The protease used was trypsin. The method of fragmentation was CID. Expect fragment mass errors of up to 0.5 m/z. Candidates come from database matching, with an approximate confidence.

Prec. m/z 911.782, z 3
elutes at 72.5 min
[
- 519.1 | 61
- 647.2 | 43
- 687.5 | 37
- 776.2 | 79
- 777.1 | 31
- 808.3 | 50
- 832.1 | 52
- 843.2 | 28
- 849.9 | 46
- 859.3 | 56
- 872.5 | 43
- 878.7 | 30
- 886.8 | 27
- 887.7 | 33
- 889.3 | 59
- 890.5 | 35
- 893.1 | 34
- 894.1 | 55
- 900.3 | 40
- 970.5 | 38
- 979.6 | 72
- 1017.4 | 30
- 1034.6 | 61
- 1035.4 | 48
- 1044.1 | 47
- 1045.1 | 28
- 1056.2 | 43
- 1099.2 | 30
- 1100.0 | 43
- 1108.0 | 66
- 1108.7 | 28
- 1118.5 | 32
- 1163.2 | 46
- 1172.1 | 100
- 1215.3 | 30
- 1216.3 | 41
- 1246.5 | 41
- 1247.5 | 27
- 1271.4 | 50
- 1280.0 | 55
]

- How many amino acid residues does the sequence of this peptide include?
  It has 23 residues.

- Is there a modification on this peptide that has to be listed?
  No, none to report.

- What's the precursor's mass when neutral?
  2732.324 Da, from (m/z − 1.00728) × 3.

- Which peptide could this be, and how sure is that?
  #1 EITSHFQTTLTDIQTQIEQQSER: very strong

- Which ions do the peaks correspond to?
  y4 at 519.1; y5 at 647.2; y6 at 776.2; y6 isotope at 777.1; b14++ at 808.3; b7 at 843.2; b15++ at 859.3; y15-NH3++ or y15-H2O++ at 886.8; y7 at 889.3; b17++ at 979.6; y8 at 1017.4; b18++ at 1044.1; b19++ at 1108.0; y9 at 1118.5; b20++ at 1172.1; b21++ at 1215.3; y10 at 1246.5; y10 isotope at 1247.5; b22++ at 1280.0

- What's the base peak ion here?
  Ion b20++ is the peak at m/z 1172.1: the first 20 residues (EITSHFQTTLTDIQTQIEQQ), charge 2+.

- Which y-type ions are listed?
  y4, y5, y6, y7, y8, y9 and y10.

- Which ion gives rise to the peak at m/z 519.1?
  What appears at m/z 519.1 is y4, namely the last 4 residues (QSER), charge 1+.